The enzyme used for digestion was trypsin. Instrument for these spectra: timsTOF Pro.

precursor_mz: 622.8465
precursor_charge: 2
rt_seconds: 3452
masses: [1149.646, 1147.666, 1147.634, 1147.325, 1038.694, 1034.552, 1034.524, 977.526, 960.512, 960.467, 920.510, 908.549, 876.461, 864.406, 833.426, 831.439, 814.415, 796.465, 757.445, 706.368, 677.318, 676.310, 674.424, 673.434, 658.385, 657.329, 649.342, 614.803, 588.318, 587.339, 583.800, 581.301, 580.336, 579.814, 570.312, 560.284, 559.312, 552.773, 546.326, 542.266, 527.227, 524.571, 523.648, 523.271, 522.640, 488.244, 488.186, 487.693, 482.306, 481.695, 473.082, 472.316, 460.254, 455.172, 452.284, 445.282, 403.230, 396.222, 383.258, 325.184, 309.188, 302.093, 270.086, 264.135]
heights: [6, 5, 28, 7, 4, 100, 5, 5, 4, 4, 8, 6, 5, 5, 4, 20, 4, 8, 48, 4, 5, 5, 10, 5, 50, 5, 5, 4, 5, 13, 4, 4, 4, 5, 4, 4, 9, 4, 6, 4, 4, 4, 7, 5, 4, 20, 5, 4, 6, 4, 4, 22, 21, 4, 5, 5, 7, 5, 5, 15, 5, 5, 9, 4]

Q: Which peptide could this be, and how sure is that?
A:
* PLGGYVADLLAR (99%)

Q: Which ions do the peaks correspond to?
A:
ion	m/z
b4	325.18
y4	472.32
b5	488.24
y5-NH3	570.31
y5	587.34
y6	658.39
y7	757.45
y8	920.51
y9-NH3	960.51
y9	977.53
y10	1034.55
y11	1147.63

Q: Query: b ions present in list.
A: b4 and b5.